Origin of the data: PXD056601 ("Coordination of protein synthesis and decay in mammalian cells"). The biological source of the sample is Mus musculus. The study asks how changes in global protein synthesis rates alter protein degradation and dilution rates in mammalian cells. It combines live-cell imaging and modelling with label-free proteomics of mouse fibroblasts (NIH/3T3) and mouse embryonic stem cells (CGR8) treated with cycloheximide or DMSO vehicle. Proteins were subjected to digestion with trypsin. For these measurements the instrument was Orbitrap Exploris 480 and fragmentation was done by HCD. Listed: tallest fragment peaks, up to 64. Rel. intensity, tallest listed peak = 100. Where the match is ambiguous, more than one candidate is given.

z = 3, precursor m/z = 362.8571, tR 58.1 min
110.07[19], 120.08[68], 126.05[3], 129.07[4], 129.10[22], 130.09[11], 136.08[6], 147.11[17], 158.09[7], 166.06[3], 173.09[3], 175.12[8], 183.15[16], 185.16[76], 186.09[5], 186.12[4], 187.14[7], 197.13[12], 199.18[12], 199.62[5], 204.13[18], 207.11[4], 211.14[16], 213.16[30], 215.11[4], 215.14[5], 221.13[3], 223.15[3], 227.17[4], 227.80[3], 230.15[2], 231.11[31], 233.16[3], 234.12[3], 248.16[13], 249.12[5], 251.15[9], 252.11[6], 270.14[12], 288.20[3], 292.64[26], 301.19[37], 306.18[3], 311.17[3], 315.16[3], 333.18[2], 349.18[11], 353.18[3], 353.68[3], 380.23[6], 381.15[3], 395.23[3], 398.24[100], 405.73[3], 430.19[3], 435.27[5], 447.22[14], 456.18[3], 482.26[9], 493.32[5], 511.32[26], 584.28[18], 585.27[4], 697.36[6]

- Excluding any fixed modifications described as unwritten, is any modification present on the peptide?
  No, none to report.

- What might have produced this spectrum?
  EFLLHNEGK
Probability correct: 0.99

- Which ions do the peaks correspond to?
  147.11  y1
204.13  y2
333.18  y3
447.22  y4
584.28  y5
292.64  y5 2+
697.36  y6
349.18  y6 2+
405.73  y7 2+
129.10  y1-H2O
130.09  y1-NH3
186.12  y2-H2O
315.16  y3-H2O
430.19  y4-NH3
249.12  a2
381.15  internal HNE
110.07  immonium H
120.08  immonium F

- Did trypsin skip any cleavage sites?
  Missed cleavages: none.

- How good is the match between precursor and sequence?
  Theoretical m/z = 362.8575, thus error = -1.0 ppm.

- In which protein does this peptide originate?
  Formin-like protein 2 (Fmnl2, A2APV2), residues 927 to 935.

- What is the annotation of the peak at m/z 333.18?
  Ion y3 is the peak at m/z 333.18: the last 3 residues (EGK), charge 1+.